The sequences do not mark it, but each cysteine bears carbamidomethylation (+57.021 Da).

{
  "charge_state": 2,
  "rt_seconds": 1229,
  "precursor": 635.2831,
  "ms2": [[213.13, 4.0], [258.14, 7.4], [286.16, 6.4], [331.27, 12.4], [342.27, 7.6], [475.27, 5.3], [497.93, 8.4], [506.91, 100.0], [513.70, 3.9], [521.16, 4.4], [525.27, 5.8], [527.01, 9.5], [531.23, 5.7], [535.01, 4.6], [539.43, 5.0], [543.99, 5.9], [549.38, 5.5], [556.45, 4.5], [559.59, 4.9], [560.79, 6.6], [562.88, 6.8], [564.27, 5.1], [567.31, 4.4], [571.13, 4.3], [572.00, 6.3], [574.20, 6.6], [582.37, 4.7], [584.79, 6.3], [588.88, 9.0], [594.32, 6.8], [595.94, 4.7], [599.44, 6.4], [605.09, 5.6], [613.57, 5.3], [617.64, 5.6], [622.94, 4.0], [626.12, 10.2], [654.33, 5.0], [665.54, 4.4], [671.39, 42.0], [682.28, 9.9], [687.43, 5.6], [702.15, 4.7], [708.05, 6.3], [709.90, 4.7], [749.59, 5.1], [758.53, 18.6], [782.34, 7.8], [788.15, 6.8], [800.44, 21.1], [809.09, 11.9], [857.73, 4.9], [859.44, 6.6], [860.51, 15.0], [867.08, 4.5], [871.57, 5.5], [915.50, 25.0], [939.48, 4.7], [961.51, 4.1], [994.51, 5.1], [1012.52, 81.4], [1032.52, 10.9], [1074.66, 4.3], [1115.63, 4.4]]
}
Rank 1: AGEPDEPNEPSK [almost certain, 99%]
Mods: none; Elemental formula: C52H80N14O23; Monoisotopic mass: 1268.5521 Da; Error: -0.3 ppm; Matched intensity: 51%; Cleavages seen: 6 of 11; Order not shown by the fragments: A1-E3, N8-E9, P10-K12
Fragment assignments:
b3 258.14
y3 331.27
y9-H2O++ 497.93
y9++ 506.91
y5 574.20
precursor-H2O++ 626.12
y6-NH3 654.33
y6 671.39
y7 800.44
y8 915.50
b9 939.48
y9-H2O 994.51
y9 1012.52

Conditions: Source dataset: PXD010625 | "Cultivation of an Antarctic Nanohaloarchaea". Experimental condition: run type: fraction series; organism: Candidatus Nanohaloarchaeum antarcticus with Halorubrum lacusprofundi (enrichment co-culture); material: cells (whole cell protein extract); extract: SDS-PAGE gel slice, in-gel trypsin digest; fraction: gel slice 95-175 kDa. Proteolytic enzyme: trypsin. The peptides were measured on Orbitrap Fusion Lumos. Low-resolution MS/MS; allow 0.5 m/z on fragment masses.